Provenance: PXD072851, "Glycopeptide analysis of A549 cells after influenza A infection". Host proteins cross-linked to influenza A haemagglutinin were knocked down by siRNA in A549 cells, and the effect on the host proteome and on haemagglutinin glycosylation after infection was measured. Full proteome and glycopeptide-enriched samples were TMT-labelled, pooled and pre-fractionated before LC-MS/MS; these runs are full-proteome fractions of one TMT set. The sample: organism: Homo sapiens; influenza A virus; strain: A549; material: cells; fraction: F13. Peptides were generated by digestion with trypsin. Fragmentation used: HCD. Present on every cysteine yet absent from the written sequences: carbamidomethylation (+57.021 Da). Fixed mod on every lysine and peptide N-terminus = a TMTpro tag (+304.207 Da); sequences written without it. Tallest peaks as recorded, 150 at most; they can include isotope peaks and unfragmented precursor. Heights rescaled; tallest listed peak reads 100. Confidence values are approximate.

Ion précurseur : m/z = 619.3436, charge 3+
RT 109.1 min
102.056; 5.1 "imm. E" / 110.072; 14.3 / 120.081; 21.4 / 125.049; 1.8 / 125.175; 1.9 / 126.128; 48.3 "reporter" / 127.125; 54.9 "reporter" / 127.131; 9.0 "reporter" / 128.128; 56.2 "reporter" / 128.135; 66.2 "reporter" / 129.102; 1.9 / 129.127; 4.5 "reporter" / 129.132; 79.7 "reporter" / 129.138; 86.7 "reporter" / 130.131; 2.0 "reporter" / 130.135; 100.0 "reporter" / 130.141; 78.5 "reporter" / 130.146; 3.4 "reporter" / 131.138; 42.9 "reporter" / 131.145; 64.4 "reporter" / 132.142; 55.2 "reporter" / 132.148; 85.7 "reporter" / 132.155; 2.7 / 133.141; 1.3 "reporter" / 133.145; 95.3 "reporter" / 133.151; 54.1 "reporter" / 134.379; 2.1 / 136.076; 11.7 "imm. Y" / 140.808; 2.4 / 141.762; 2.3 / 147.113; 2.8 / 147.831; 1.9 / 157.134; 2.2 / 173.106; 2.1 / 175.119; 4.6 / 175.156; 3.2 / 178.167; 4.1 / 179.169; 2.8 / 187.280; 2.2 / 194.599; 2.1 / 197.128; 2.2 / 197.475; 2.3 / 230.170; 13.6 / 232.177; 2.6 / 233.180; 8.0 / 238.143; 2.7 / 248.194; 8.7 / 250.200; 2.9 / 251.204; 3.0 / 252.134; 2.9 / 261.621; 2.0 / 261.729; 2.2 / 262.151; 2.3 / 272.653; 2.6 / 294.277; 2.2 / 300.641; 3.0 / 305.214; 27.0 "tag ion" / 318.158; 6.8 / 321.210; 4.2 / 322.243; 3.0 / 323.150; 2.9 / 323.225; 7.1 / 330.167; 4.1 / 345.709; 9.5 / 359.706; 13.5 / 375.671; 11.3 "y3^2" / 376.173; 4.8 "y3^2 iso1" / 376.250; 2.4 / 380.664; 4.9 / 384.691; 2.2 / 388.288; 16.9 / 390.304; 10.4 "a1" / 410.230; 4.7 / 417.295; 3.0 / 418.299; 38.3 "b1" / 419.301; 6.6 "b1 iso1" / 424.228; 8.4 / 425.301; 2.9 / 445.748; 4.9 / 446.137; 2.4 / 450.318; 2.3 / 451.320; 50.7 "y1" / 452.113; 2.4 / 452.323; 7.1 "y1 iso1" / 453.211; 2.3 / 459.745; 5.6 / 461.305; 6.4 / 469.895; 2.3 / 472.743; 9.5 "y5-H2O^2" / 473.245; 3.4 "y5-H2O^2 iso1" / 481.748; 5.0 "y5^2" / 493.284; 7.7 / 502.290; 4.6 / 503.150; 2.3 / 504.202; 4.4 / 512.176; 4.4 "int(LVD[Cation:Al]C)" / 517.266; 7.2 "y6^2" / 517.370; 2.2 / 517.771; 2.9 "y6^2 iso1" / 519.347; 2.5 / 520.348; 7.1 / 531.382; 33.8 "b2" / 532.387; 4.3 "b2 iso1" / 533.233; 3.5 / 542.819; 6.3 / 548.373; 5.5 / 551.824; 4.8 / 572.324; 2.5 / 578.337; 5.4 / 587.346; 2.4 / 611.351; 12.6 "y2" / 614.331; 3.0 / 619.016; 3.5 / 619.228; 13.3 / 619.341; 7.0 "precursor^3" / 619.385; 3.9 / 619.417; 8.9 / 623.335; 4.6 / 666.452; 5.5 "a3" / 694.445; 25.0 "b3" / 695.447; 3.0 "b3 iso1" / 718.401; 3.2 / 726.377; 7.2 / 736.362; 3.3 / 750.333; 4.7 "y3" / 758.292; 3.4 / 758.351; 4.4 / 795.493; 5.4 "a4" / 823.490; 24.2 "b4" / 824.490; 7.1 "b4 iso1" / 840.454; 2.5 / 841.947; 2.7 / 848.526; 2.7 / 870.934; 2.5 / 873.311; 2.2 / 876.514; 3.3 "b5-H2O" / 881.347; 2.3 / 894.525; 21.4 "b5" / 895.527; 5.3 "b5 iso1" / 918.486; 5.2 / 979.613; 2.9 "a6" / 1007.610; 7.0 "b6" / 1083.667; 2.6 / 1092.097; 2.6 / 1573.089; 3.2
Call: LLYEALVDCK, carrying an aluminium ion in place of three protons (+23.958 Da) at an undetermined site 90%
Organism: Homo sapiens